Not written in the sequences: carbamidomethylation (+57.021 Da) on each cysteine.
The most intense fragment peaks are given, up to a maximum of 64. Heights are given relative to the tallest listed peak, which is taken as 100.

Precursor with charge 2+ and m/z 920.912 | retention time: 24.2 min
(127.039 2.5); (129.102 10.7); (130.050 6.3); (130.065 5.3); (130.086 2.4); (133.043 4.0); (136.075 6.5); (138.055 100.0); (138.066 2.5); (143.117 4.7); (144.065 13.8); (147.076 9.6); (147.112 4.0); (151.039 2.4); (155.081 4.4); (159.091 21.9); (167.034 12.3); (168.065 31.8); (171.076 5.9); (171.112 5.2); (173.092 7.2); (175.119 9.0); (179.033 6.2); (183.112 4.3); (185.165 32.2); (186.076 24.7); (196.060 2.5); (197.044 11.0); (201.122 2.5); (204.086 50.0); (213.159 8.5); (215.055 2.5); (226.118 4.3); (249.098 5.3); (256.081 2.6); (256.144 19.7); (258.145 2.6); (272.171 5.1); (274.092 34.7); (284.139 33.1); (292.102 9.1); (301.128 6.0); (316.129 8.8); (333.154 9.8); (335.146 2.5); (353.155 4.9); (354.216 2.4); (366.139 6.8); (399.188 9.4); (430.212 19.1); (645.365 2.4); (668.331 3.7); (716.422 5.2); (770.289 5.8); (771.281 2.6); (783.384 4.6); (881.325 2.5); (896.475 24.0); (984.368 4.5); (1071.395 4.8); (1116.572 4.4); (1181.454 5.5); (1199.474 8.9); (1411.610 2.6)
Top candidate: IVGGWECEQHSQPWQ [60%]
Marked peaks:
130.050 y1-NH3
133.043 imm. C(cam)
147.076 y1
159.091 imm. W
185.165 a2
213.159 b2
316.129 y2-NH3
333.154 y2
430.212 y3
1199.474 y9
1411.610 b12

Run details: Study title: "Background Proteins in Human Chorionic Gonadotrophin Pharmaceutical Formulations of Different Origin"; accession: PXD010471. Species: Homo sapiens. Peptides were produced with trypsin as the protease. Fragmentation was carried out by HCD, with Q Exactive as the instrument.